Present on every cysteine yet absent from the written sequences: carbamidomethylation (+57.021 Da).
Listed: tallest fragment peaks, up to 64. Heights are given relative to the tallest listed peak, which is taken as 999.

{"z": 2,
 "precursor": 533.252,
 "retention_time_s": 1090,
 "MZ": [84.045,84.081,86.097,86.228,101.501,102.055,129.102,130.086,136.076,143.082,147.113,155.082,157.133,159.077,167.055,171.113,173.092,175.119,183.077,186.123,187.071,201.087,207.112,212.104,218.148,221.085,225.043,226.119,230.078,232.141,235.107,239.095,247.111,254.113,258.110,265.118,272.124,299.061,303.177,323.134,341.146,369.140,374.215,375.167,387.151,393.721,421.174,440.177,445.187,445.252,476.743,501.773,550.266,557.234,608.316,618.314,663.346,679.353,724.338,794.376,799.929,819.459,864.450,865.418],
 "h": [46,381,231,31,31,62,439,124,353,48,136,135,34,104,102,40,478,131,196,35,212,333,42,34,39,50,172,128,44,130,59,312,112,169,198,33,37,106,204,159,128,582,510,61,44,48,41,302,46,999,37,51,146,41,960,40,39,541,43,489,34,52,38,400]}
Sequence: EAADAYAAAGR
Certainty: confident, 99%
PTMs: none; Backbone bonds with an ion: 9 of 10; From protein: GatB/YqeY domain-containing protein (FRAAL6545, Q0RBL6); Position in protein: 73-83; Protein's organism: Frankia alni
Fragment annotation: y1 at 175.119, y2 at 232.141, y3 at 303.177, y4 at 374.215, y5 at 445.252, y6 at 608.316, y7 at 679.353, y8 at 794.376, y9 at 865.418, b2 at 201.087, b3 at 272.124, b4 at 387.151, b2-H2O at 183.077, b3-H2O at 254.113, b4-H2O at 369.140, b5-H2O at 440.177, a1 at 102.055, a2 at 173.092, int. AA at 143.082, int. AD-CO at 159.077, int. AD at 187.071, int. AY-CO at 207.112, int. AY at 235.107, int. AAD at 258.110, int. ADAY at 421.174, imm(E-H2O) at 84.045, imm(Y) at 136.076

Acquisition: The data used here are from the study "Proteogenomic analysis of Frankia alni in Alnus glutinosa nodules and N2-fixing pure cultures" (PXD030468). Sample species: Frankia alni. Proteins were digested with trypsin. The data come from Q Exactive HF.